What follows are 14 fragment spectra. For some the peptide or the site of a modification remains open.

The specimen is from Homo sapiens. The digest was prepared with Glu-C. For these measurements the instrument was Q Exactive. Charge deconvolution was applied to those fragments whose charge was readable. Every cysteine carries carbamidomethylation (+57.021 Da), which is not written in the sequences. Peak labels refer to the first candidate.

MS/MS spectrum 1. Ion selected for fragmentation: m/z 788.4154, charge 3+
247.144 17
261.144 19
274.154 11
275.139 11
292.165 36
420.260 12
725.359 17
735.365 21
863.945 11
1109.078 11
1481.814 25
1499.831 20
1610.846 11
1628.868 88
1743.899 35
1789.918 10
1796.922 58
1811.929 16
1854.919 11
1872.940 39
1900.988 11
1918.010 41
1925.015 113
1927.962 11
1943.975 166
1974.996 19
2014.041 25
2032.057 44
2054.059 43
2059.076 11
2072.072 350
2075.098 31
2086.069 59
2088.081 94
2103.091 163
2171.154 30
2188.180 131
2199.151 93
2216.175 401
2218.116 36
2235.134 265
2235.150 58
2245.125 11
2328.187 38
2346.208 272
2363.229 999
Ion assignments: 261.144 y2 +LE, 1499.831 y13, 1628.868 y14 +E, 1743.899 y15 +D, 1872.940 y16 +E, 1943.975 y17 +A, 2072.072 y18 +K, 2235.134 y19 +Y, 292.165 b2 +KY, 420.260 b3 +K, 735.365 b6 +AED, 1789.918 b15, 1918.010 b16 +K, 2032.057 b17 +N, 2103.091 b18 +A, 2216.175 b19 +L, 1481.814 y13-H2O, 1610.846 y14-H2O, 863.945 y15-NH3 2+, 1854.919 y16-H2O, 2054.059 y18-H2O, 2218.116 y19-NH3, 274.154 b2-H2O, 275.139 b2-NH3, 1900.988 b16-NH3, 2014.041 b17-H2O, 2086.069 b18-NH3, 2199.151 b19-NH3, 2075.098 a18, 2188.180 a19, 2363.229 p
Suggested sequence: KYKAEDEVQRERVSAKNALE
Confidence: confident, 99%
Calculated mass: 2362.2241 Da; Bonds covered: 12 of 19; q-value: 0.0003

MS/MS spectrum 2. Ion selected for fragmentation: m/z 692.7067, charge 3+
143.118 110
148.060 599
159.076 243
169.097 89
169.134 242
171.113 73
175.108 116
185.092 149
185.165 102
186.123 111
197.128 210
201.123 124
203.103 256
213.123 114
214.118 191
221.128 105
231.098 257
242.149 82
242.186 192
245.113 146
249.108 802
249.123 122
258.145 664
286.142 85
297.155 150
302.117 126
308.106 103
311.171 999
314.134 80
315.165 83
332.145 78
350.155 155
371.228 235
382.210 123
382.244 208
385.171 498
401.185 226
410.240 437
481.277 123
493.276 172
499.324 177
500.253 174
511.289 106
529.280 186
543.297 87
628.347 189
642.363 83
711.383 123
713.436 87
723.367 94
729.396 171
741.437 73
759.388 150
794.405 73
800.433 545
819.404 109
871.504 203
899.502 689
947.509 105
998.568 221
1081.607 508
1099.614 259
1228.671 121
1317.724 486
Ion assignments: 148.060 y1 +E, 249.108 y2 +T, 350.155 y3 +T, 759.388 y7, 159.076 b2 +TG, 258.145 b3 +V, 371.228 b4 +L, 499.324 b5 +K, 800.433 b8 +PGM(+15.99), 899.502 b9 +V, 998.568 b10 +V, 1099.614 b11 +T, 1317.724 b13 +FA, 231.098 y2-H2O, 332.145 y3-H2O, 1081.607 b11-H2O, 1228.671 b12-H2O, 871.504 a9, 169.097 AP internal, 169.134 PV-CO internal, 175.108 TT-CO internal, 185.092 TT-H2O internal, 186.123 VN-CO internal, 197.128 PV internal, 201.123 VT internal, 203.103 TT internal, 214.118 VN internal, 221.128 TF-CO internal, 242.186 LK internal, 249.123 TF internal, 297.155 NVT-H2O internal, 302.117 PGM(+15.99) internal, 311.171 PVN internal, 315.165 NVT internal, 382.210 APVN internal, 401.185 PGM(+15.99)V internal, 410.240 PVNV internal, 500.253 PGM(+15.99)VV internal, 511.289 PVNVT internal
Suggested sequence: TGVLKPGM(+15.99)VVTFAPVNVTTE
Confidence: confident, 98%
Calculated mass: 2075.0973 Da; Bonds covered: 12 of 19; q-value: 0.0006

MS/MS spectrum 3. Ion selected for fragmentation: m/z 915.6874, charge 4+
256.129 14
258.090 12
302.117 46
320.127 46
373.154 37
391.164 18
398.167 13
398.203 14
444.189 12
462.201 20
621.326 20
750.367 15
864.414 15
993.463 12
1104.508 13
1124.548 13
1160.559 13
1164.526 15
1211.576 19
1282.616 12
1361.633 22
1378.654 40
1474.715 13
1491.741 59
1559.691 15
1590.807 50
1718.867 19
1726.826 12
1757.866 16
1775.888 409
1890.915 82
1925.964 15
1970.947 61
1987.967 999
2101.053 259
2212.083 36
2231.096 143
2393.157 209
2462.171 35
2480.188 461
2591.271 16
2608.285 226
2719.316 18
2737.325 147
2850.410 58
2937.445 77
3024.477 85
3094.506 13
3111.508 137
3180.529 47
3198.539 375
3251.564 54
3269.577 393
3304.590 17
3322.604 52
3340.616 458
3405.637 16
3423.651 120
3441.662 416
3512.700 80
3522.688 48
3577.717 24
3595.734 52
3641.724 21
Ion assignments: 864.414 y6, 993.463 y7 +E, 1164.526 y9 +GN, 1378.654 y11 +TI, 1491.741 y12 +I, 1590.807 y13 +V, 1718.867 y14 +Q, 1775.888 y15 +G, 1890.915 y16 +D, 1987.967 y17 +P, 2101.053 y18 +L, 2393.157 y20 +YE, 2480.188 y21 +S, 2608.285 y22 +K, 2737.325 y23 +E, 2850.410 y24 +L, 2937.445 y25 +S, 3024.477 y26 +S, 3111.508 y27 +S, 3198.539 y28 +S, 3269.577 y29 +A, 3340.616 y30 +A, 3441.662 y31 +T, 320.127 b3 +M(+15.99)AT, 391.164 b4 +A, 462.201 b5 +A, 1559.691 b15, 3512.700 b32, 1361.633 y11-NH3, 1474.715 y12-NH3, 1757.866 y15-H2O, 1970.947 y17-NH3, 2212.083 y19-H2O, 2462.171 y21-H2O, 2591.271 y22-NH3, 2719.316 y23-H2O, 3094.506 y27-NH3, 3180.529 y28-H2O, 3251.564 y29-H2O, 3322.604 y30-H2O, 3423.651 y31-H2O, 256.129 b3-CH4SO, 302.117 b3-H2O, 373.154 b4-H2O, 398.203 b5-CH4SO, 444.189 b5-H2O, 258.090 CP internal, 398.167 PDGQ internal
Suggested sequence: M(+15.99)ATAASSSSLEKSYELPDGQVITIGNERFRCPE
Confidence: confident, 98%
Calculated mass: 3658.7243 Da; Bonds covered: 24 of 32; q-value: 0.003

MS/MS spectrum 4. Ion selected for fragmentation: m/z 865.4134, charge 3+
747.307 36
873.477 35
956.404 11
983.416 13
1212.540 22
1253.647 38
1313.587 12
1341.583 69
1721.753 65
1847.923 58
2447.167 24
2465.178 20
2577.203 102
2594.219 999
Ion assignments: 873.477 y8, 1253.647 y12, 1847.923 y17, 747.307 b6, 1212.540 b10, 1341.583 b11 +E, 1721.753 b15, 2447.167 b22, 1313.587 a11, 2594.219 p
Suggested sequence: RTECAEPPRDEPPADGALKRAEE
Confidence: possible, 60%

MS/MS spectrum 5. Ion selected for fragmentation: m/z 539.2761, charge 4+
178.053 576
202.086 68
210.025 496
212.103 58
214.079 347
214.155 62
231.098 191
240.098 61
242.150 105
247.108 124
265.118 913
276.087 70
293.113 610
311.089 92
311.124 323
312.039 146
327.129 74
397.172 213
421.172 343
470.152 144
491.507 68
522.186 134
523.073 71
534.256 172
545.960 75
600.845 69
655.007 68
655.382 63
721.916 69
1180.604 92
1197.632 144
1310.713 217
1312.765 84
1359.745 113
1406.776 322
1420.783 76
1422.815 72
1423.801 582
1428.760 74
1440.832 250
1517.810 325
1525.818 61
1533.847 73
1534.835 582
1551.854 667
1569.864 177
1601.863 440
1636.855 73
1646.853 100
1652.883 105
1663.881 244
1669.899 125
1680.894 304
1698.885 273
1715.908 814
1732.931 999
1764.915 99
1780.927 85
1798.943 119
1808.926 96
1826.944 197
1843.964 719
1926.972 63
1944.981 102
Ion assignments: 311.124 y2 +YE, 293.113 b2 +YE, 421.172 b3 +Q, 534.256 b4 +L, 1359.745 b11, 1601.863 b13 +IE, 1715.908 b14 +N, 1843.964 b15 +Q, 1698.885 b14-NH3, 1826.944 b15-NH3, 265.118 a2
Suggested sequence: YEQLIAKNRKDIENQYE
Confidence: probable, 90%
Calculated mass: 2153.0753 Da; Bonds covered: 7 of 16; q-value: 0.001

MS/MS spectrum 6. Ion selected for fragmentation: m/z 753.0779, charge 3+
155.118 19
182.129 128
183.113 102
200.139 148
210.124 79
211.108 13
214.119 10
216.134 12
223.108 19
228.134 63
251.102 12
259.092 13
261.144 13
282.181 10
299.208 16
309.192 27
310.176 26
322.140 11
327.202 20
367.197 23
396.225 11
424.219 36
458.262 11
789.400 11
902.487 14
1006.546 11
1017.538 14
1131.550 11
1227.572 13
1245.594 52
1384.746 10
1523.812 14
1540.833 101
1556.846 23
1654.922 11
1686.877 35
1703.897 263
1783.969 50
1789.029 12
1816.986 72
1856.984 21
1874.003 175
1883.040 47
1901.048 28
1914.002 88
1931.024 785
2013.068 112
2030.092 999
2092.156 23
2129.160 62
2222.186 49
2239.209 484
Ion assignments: 1384.746 y11, 1540.833 y13 +GV, 1703.897 y14 +Y, 1816.986 y15 +I, 1874.003 y16 +G, 1931.024 y17 +G, 2030.092 y18 +V, 2129.160 y19 +V, 228.134 b2 +QV, 327.202 b3 +V, 259.092 y2-H2O, 1523.812 y13-NH3, 1686.877 y14-NH3, 1856.984 y16-NH3, 1914.002 y17-NH3, 2013.068 y18-NH3, 1006.546 y18-H2O 2+, 210.124 b2-H2O, 211.108 b2-NH3, 309.192 b3-H2O, 310.176 b3-NH3, 367.197 b4-NH3, 424.219 b5-NH3, 2092.156 b19-H2O, 200.139 a2, 299.208 a3, 214.119 VGG internal
Suggested sequence: QVVGGIYGVLNRKRGHVFEE
Confidence: probable, 90%
Calculated mass: 2256.2127 Da; Bonds covered: 8 of 19; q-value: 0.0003

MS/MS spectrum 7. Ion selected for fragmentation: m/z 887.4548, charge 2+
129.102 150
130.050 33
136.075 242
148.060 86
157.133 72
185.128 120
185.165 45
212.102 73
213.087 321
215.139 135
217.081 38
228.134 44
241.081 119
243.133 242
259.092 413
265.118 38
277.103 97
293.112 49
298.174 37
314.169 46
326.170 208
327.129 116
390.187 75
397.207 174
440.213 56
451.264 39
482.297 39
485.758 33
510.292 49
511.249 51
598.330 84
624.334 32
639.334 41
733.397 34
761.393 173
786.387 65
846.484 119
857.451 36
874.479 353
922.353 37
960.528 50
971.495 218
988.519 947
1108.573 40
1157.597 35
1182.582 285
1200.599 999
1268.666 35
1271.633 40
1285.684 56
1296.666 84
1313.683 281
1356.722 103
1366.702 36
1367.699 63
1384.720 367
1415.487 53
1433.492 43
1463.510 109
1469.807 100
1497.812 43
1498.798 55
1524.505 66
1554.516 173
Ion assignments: 148.060 y1 +E, 277.103 y2 +E, 390.187 y3 +L, 786.387 y7, 598.330 b5, 761.393 b6 +Y, 874.479 b7 +I, 988.519 b8 +N, 1200.599 b10 +PD, 1313.683 b11 +L, 1384.720 b12 +A, 1497.812 b13 +L, 130.050 y1-H2O, 259.092 y2-H2O, 1498.798 y13-H2O, 241.081 b2-NH3, 857.451 b7-NH3, 971.495 b8-NH3, 485.758 b8-H2O 2+, 1182.582 b10-H2O, 1296.666 b11-NH3, 1366.702 b12-H2O, 1367.699 b12-NH3, 733.397 a6, 846.484 a7, 960.528 a8, 1285.684 a11, 1356.722 a12, 1469.807 a13, 157.133 LA-CO internal, 185.128 LA internal, 212.102 NP internal, 213.087 PD internal, 215.139 LE-CO internal, 228.134 IN internal, 243.133 LE internal, 314.169 ALE internal, 326.170 PDL internal, 327.129 NPD internal, 397.207 PDLA internal, 440.213 INPD internal, 510.292 PDLAL internal, 639.334 PDLALE internal, 136.075 immonium Y
Suggested sequence: QERLAYINPDLALEE
Confidence: confident, 99%
Calculated mass: 1772.8945 Da; Bonds covered: 9 of 14; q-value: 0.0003

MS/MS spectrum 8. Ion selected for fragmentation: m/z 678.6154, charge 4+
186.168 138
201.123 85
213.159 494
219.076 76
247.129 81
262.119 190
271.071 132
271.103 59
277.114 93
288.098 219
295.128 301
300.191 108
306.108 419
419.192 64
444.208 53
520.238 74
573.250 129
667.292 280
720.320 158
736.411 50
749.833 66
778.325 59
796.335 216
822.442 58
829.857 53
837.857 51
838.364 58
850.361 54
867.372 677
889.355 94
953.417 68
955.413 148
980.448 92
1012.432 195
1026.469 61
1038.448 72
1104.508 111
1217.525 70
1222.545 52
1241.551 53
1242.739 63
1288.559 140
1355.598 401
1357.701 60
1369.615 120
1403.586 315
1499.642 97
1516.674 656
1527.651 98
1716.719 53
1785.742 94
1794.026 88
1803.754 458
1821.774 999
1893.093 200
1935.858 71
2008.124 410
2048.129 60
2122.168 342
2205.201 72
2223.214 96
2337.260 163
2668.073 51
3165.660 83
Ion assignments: 247.129 y2 +VE, 1794.026 b16, 1893.093 b17 +V, 2008.124 b18 +D, 2122.168 b19 +N, 2223.214 b20 +T, 2337.260 b21 +N, 822.442 b22 3+ +Q, 573.250 y5-NH3, 2205.201 b20-H2O
Suggested sequence: DRAAQSLLNKLIRSNLVDNTNQVE
Confidence: probable, 90%
Calculated mass: 2710.4362 Da; Bonds covered: 7 of 23; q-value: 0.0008

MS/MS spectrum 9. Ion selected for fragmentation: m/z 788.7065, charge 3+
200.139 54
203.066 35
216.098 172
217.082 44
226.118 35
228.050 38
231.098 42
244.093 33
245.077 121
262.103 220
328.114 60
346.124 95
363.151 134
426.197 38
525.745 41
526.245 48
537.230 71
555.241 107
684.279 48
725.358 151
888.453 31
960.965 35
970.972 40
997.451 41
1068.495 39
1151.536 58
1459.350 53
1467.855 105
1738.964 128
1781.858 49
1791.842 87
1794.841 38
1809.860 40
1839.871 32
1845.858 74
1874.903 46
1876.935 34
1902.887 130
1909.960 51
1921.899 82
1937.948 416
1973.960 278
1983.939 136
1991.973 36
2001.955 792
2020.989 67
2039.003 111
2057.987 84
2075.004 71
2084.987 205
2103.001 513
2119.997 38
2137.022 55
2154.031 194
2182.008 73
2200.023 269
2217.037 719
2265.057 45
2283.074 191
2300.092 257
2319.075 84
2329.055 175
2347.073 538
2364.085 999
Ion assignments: 262.103 y2 +NE, 363.151 y3 +T, 1809.860 y17, 426.197 b4, 555.241 b5 +E, 684.279 b6 +E, 997.451 b9 +ANK, 1068.495 b10 +A, 1845.858 b17, 1902.887 b18 +G, 2001.955 b19 +V, 2103.001 b20 +T, 2217.037 b21 +N, 244.093 y2-H2O, 245.077 y2-NH3, 346.124 y3-NH3, 1791.842 y17-H2O, 1874.903 y18-CH4SO, 537.230 b5-H2O, 525.745 b10-H2O 2+, 1151.536 b11-CH4SO, 1781.858 b17-CH4SO, 1937.948 b19-CH4SO, 1983.939 b19-H2O, 2039.003 b20-CH4SO, 2084.987 b20-H2O, 2200.023 b21-NH3, 1973.960 a19, 2075.004 a20, 2364.085 p, 200.139 AK internal, 216.098 TN internal, 217.082 SE internal, 526.245 b10-H2O 2+ isotope
Suggested sequence: (-17.03)-QDAKEEANKAM(+15.99)GKKTSEGVTNE
Confidence: probable, 90%
Calculated mass: 2363.0911 Da; Bonds covered: 10 of 21; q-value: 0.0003

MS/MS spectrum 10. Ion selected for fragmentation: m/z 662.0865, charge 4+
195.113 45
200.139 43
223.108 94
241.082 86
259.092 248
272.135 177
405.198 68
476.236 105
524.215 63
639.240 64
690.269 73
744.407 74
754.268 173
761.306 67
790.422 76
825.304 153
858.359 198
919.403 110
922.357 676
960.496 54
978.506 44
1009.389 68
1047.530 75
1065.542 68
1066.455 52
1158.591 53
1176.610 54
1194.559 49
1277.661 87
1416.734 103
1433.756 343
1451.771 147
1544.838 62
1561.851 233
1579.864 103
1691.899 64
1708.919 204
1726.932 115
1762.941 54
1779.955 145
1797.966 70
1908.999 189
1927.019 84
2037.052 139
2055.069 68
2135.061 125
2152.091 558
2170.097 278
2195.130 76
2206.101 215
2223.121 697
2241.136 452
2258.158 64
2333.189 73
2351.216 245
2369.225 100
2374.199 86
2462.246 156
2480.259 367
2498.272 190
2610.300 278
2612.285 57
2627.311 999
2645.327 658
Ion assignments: 405.198 y3 +KEE, 476.236 y4 +A, 919.403 y8, 1194.559 y10 +KF, 2374.199 y19, 272.135 b2 +RD, 1176.610 b9, 1451.771 b11 +FK, 1579.864 b12 +K, 1726.932 b13 +F, 1797.966 b14 +A, 1927.019 b15 +E, 2055.069 b16 +Q, 2170.097 b17 +D, 2241.136 b18 +A, 2369.225 b19 +K, 2498.272 b20 +E, 259.092 y2-H2O, 1158.591 b9-H2O, 1433.756 b11-H2O, 1561.851 b12-H2O, 1708.919 b13-H2O, 1779.955 b14-H2O, 1908.999 b15-H2O, 2037.052 b16-H2O, 2152.091 b17-H2O, 2223.121 b18-H2O, 2351.216 b19-H2O, 2480.259 b20-H2O, 2645.327 p, 200.139 AK internal
Suggested sequence: RDRRIYANMFKKFAEQDAKEE
Confidence: confident, 99%
Calculated mass: 2644.3180 Da; Bonds covered: 12 of 20; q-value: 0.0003

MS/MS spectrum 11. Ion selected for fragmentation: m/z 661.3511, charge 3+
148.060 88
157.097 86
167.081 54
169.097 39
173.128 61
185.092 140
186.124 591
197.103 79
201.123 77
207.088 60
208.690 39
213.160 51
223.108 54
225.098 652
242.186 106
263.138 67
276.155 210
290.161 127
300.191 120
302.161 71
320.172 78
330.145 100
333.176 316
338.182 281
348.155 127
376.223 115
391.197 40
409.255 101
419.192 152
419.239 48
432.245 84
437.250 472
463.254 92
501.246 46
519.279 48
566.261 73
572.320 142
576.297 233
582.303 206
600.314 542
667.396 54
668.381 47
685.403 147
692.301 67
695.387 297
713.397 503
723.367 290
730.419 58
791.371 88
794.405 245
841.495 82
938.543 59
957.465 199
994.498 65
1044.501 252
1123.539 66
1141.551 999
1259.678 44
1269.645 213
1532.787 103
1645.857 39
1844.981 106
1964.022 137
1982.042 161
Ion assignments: 148.060 y1 +E, 276.155 y2 +K, 333.176 y3 +G, 432.245 y4 +V, 519.279 y5 +S, 576.297 y6 +G, 723.367 y7 +F, 794.405 y8 +A, 957.465 y9 +Y, 1044.501 y10 +S, 1141.551 y11 +P, 1269.645 y12 +K, 1844.981 y17, 225.098 b2 +HS, 338.182 b3 +I, 437.250 b4 +V, 600.314 b5 +Y, 713.397 b6 +L, 841.495 b7 +K, 938.543 b8 +P, 1259.678 b11 +SYA, 1123.539 y11-H2O, 207.088 b2-H2O, 320.172 b3-H2O, 419.239 b4-H2O, 582.303 b5-H2O, 695.387 b6-H2O, 1532.787 b14-H2O, 197.103 a2, 409.255 a4, 572.320 a5, 685.403 a6, 1982.042 p, 157.097 VG internal, 167.081 PS-H2O internal, 173.128 SI-CO internal, 185.092 PS internal, 186.124 GK internal, 201.123 SI internal, 213.160 IV internal, 242.186 LK internal, 263.138 VY internal, 300.191 SIV internal, 330.145 PSY-H2O internal, 348.155 PSY internal, 376.223 IVY internal, 391.197 FGSV internal, 419.192 PSYA internal, 463.254 SIVY internal, 566.261 PSYAF internal
Suggested sequence: HSIVYLKPSYAFGSVGKE
Confidence: confident, 99%
Calculated mass: 1981.0309 Da; Bonds covered: 17 of 17; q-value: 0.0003

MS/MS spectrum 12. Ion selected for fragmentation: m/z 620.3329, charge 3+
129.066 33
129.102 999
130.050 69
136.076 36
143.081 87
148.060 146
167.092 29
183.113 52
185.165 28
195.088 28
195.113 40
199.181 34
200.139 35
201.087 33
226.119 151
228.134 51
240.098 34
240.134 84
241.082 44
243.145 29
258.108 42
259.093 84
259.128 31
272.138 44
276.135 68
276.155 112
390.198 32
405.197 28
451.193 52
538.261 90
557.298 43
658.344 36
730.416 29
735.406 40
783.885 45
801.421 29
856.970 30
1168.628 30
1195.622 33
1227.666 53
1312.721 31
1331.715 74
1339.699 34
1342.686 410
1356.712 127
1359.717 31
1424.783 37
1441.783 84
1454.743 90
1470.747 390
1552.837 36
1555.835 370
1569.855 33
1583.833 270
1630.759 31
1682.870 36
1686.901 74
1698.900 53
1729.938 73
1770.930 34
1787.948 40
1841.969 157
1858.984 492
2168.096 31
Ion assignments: 148.060 y1 +E, 276.155 y2 +K, 390.198 y3 +N, 1331.715 y11, 730.416 y12 2+ +K, 1787.948 y15 +AEQ, 143.081 b2 +AA, 1227.666 b11, 1356.712 b12 +E, 735.406 b13 2+ +L, 1583.833 b14 +N, 130.050 y1-H2O, 259.128 y2-NH3, 557.298 y9-H2O 2+, 1569.855 y13-H2O, 1698.900 y14-H2O, 1770.930 y15-NH3, 1555.835 a14, 1858.984 p
Suggested sequence: AAEQKVTRLTEELNKE
Confidence: confident, 99%
Calculated mass: 1857.9796 Da; Bonds covered: 9 of 15; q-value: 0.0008

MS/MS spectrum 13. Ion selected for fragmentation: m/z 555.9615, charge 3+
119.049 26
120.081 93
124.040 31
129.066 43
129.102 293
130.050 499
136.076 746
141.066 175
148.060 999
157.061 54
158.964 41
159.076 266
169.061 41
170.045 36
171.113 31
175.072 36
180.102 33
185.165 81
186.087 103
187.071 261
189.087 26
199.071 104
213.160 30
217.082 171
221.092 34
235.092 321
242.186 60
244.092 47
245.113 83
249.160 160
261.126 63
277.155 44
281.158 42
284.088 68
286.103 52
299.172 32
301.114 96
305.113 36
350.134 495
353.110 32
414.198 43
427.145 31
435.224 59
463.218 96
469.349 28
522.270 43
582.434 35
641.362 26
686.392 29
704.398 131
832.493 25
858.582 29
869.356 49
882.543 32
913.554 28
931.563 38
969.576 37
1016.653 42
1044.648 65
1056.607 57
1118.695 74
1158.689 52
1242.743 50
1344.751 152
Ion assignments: 148.060 y1 +E, 235.092 y2 +S, 187.071 b2 +GE, 350.134 b3 +Y, 463.218 b4 +I, 704.398 b6 +KL, 832.493 b7 +K, 931.563 b8 +V, 1044.648 b9 +I, 1344.751 b12 +GQD, 130.050 y1-H2O, 217.082 y2-H2O, 169.061 b2-H2O, 686.392 b6-H2O, 913.554 b8-H2O, 159.076 a2, 435.224 a4, 1016.653 a9, 157.061 SS-H2O internal, 171.113 IG internal, 175.072 SS internal, 185.165 VI-CO internal, 186.087 GQ internal, 213.160 VI internal, 242.186 IK internal, 244.092 QD internal, 249.160 YI-CO internal, 277.155 YI internal, 299.172 IGQ internal, 301.114 GQD internal, 414.198 IGQD internal, 469.349 KLKV internal, 136.076 immonium Y
Suggested sequence: GEYIKLKVIGQDSSE
Confidence: confident, 99%
Calculated mass: 1664.8621 Da; Bonds covered: 10 of 14; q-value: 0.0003

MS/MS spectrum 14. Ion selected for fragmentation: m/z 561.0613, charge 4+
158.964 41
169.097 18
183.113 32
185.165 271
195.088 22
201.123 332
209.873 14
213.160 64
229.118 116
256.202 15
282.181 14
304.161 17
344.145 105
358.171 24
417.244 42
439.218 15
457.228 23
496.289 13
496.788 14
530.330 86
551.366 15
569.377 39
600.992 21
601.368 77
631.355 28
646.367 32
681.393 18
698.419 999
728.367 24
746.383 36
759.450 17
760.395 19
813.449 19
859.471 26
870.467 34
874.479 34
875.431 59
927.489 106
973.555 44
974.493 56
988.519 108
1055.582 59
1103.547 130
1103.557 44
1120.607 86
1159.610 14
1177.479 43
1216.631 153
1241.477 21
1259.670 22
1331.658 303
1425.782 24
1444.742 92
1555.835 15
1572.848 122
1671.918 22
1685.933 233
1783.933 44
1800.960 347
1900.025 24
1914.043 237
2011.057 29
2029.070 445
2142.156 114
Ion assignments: 304.161 y2 +RE, 417.244 y3 +I, 530.330 y4 +L, 601.368 y5 +A, 698.419 y6 +P, 813.449 y7 +D, 870.467 y8 +G, 927.489 y9 +G, 1055.582 y10 +K, 1425.782 y13 +RVD, 1572.848 y14 +F, 1685.933 y15 +L, 1800.960 y16 +D, 600.992 y16 3+, 1914.043 y17 +L, 2029.070 y18 +D, 2142.156 y19 +L, 213.160 b2 +VL, 681.393 y6-NH3, 1555.835 y14-NH3, 1783.933 y16-NH3, 2011.057 y18-H2O, 185.165 a2, 169.097 PA internal, 201.123 LD-CO internal, 229.118 LD internal, 282.181 PAL internal, 344.145 DLD internal, 358.171 DKGG internal, 457.228 LDLD internal, 551.366 PALIR internal
Suggested sequence: VLDLDLFRVDKGGDPALIRE
Confidence: confident, 99%
Calculated mass: 2240.2165 Da; Bonds covered: 16 of 19; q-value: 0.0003